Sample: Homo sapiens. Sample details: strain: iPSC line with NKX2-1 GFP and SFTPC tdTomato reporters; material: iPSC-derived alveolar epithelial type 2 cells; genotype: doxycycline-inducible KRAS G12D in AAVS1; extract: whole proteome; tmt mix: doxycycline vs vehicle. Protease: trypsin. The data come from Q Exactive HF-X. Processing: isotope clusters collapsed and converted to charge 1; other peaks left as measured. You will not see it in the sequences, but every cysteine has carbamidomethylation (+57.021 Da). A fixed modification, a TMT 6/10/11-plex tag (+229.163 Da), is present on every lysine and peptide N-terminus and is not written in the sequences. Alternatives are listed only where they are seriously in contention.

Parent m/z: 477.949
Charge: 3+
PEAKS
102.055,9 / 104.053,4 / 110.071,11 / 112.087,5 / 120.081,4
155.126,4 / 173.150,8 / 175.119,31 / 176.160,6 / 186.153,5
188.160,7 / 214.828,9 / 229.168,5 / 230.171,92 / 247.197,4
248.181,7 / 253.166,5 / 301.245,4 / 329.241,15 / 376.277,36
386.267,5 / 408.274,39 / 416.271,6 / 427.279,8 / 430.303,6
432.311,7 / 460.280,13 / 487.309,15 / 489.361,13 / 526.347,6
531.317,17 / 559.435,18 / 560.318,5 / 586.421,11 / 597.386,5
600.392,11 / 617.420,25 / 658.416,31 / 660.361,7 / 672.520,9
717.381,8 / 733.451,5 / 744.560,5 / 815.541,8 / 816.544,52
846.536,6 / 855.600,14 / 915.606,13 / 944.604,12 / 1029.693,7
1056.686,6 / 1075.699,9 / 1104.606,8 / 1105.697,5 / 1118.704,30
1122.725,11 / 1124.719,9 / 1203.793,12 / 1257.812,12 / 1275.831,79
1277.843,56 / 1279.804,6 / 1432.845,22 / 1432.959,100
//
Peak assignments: y1 175.119, b1 329.241, b2 460.280, b3 531.317, b4 660.361, b5 717.381, y3-NH3 427.279, y4-NH3 526.347, y5-NH3 597.386, a1 301.245, E immonium 102.055, M immonium 104.053, R-NH3 immonium 112.087, intact tag 230.171
Shortlist:
- VMAEGTAVLRR (0.90)
Monoisotopic mass: 1430.8231 Da; Backbone bonds with an ion: 6 of 10; Organism: Homo sapiens; Measured neutral mass: 1430.825 Da; Order taken from the database: T6-R10